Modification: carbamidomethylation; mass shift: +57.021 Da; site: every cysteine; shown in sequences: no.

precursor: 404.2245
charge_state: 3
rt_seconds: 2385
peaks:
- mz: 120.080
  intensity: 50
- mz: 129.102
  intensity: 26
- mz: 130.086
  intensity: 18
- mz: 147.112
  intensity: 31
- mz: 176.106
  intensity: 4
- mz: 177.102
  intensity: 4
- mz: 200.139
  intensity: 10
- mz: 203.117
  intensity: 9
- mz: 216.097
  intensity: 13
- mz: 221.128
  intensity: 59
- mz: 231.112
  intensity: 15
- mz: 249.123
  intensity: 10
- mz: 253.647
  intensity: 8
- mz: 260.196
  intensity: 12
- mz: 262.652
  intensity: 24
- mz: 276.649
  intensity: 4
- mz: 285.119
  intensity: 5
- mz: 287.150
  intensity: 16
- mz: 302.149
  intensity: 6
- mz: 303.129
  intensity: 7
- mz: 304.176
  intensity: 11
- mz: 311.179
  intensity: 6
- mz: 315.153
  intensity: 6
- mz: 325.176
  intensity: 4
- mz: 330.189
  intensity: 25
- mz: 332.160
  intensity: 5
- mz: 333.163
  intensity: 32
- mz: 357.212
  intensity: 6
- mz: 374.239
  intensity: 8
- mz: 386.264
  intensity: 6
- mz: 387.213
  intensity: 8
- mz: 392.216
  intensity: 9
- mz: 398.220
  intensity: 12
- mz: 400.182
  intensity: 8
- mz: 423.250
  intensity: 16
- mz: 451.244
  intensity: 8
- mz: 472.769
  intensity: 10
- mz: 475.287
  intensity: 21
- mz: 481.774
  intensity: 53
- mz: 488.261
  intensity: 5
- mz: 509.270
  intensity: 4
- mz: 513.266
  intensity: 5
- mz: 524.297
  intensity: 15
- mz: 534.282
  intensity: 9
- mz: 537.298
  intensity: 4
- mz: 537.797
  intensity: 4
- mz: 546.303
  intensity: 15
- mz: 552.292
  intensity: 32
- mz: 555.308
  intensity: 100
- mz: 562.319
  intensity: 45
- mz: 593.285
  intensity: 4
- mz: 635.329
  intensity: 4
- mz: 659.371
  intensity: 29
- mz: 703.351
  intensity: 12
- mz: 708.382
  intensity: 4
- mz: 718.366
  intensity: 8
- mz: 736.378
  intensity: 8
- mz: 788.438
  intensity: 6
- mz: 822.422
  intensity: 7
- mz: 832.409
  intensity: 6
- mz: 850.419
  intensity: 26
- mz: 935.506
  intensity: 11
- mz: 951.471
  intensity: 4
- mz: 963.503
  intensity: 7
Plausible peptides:
* TFRFPSTNIK: secure
PTMs: none
Molecular formula: C56H87N15O15
Mass error: +0.9 ppm
Cleavages seen: 9 of 9
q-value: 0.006
From protein: Forkhead box protein K2 (FOXK2, Q01167)
Observed mass: 1209.652 Da
Specificity: one end was not made by the enzyme
Order not fixed by the main ion series: none
Peak annotations: 147.11 (y1) | 260.20 (y2) | 374.24 (y3) | 475.29 (y4) | 562.32 (y5) | 659.37 (y6) | 330.19 (y6++) | 481.77 (y8++) | 555.31 (y9++) | 249.12 (b2) | 203.12 (b3++) | 552.29 (b4) | 276.65 (b4++) | 325.18 (b5++) | 736.38 (b6) | 951.47 (b8) | 129.10 (y1-H2O) | 130.09 (y1-NH3) | 357.21 (y3-NH3) | 472.77 (y8-H2O++) | 546.30 (y9-H2O++) | 231.11 (b2-H2O) | 387.21 (b3-H2O) | 534.28 (b4-H2O) | 718.37 (b6-H2O) | 221.13 (a2) | 524.30 (a4) | 708.38 (a6) | 398.22 (p-H2O+++) | 216.10 (int TN) | 285.12 (int STN-H2O) | 303.13 (int STN) | 304.18 (int FR) | 332.16 (int FPS) | 400.18 (int PSTN) | 451.24 (int FRF) | 488.26 (int RFPS) | 513.27 (int PSTNI) | 120.08 (imm(F))

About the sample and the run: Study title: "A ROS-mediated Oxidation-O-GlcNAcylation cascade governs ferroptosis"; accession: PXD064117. The origin of the sample is Homo sapiens. Conditions of this sample: material: immunoprecipitated FOXK2 protein; extract: FOXK2 immunoprecipitation, S-Trap digest. Digestion protease: trypsin. Recorded with HCD fragmentation (instrument: Orbitrap Fusion Lumos).